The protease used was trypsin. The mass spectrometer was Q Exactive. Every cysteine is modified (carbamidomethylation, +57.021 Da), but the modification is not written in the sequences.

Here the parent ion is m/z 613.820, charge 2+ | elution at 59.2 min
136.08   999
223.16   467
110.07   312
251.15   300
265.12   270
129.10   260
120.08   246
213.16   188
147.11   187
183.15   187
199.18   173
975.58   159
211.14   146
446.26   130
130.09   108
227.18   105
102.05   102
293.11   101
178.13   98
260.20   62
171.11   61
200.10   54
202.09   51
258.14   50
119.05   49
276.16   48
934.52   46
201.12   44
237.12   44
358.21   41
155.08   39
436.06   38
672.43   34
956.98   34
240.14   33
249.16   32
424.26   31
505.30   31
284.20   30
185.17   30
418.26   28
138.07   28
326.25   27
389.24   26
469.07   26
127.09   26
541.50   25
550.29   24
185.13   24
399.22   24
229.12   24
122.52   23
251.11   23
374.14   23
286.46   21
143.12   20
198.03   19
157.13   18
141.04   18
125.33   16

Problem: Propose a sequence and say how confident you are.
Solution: YEFDLIGLEK
Confidence: 0.99

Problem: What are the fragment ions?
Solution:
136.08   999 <immonium Y>
223.16   467 <?>
110.07   312 <?>
251.15   300 <?>
265.12   270 <a2+>
129.10   260 <y1-H2O+>
120.08   246 <immonium F>
213.16   188 <?>
147.11   187 <y1+>
183.15   187 <?>
199.18   173 <?>
975.58   159 <?>
211.14   146 <?>
446.26   130 <y4+>
130.09   108 <y1-NH3+>
227.18   105 <?>
102.05   102 <immonium E>
293.11   101 <b2+>
178.13   98 <?>
260.20   62 <?>
171.11   61 <?>
200.10   54 <?>
202.09   51 <?>
258.14   50 <y2-H2O+>
119.05   49 <?>
276.16   48 <y2+>
934.52   46 <y8+>
201.12   44 <?>
237.12   44 <?>
358.21   41 <?>
155.08   39 <?>
436.06   38 <?>
672.43   34 <y6+>
956.98   34 <?>
240.14   33 <?>
249.16   32 <?>
424.26   31 <?>
505.30   31 <?>
284.20   30 <internal LIG>
185.17   30 <?>
418.26   28 <?>
138.07   28 <?>
326.25   27 <?>
389.24   26 <y3+>
469.07   26 <?>
127.09   26 <?>
541.50   25 <?>
550.29   24 <?>
185.13   24 <?>
399.22   24 <internal DLIG>
229.12   24 <?>
122.52   23 <?>
251.11   23 <?>
374.14   23 <?>
286.46   21 <?>
143.12   20 <?>
198.03   19 <?>
157.13   18 <?>
141.04   18 <?>
125.33   16 <?>

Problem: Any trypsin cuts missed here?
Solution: No missed cleavages.

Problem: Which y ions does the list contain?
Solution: y1, y2, y3, y4, y6 and y8.